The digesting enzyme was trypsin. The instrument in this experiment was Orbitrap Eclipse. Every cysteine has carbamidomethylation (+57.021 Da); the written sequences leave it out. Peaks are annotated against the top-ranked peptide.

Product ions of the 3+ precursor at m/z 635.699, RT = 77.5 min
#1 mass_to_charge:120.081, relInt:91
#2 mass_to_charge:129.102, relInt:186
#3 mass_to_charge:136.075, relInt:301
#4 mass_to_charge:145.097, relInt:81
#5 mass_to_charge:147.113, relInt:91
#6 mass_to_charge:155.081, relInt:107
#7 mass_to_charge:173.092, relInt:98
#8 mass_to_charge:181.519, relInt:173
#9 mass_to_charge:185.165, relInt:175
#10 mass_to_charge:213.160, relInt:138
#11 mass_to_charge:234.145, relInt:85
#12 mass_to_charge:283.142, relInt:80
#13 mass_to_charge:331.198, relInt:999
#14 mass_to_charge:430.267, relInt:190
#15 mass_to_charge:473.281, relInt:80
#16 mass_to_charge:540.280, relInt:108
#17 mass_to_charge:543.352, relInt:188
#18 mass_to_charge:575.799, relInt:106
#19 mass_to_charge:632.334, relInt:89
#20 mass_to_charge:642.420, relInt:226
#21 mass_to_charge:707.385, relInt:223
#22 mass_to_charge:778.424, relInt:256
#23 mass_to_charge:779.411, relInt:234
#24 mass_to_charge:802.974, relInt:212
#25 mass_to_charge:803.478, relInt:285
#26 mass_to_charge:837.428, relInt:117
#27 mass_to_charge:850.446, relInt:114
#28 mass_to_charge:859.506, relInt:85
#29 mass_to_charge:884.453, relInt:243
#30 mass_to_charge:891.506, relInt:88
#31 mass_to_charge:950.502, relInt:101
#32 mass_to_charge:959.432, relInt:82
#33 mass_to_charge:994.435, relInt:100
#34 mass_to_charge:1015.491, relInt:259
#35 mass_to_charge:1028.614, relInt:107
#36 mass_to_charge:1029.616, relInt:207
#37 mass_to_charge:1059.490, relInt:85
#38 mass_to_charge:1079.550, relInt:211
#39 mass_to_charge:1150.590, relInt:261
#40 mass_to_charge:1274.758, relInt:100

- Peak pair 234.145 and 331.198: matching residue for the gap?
  gap=97.053; residue=proline (P); residue mass=97.053

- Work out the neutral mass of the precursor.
  By the relation M = (m/z − 1.00728) × 3, M is 1904.075 Da.

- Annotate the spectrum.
  y1-H2O = 129.102, a2 = 145.097, y1 = 147.113, b2-H2O = 155.081, b2 = 173.092, internal LV-CO = 185.165, internal LV = 213.160, y2 = 234.145, b3-H2O = 283.142, y3 = 331.198, y4 = 430.267, b10 2+ = 540.280, y5 = 543.352, b11 2+ = 575.799, b12 2+ = 632.334, y6 = 642.420, y15 2+ = 802.974, y15 2+ isotope = 803.478, b8 = 837.428, b9 = 950.502, b10 = 1079.550, b11 = 1150.590

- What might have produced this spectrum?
  ATQPRPEGLEALVLVPSK
Confidence in the match: 99%

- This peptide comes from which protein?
  RNA helicase (TGME49_259220, S8GLJ5), residues 323 to 340.

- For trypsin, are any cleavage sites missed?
  No missed cleavages.

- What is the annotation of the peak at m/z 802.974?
  The peak at m/z 802.974 comes from y15 2+, that is, the last 15 residues (PRPEGLEALVLVPSK), charge 2+.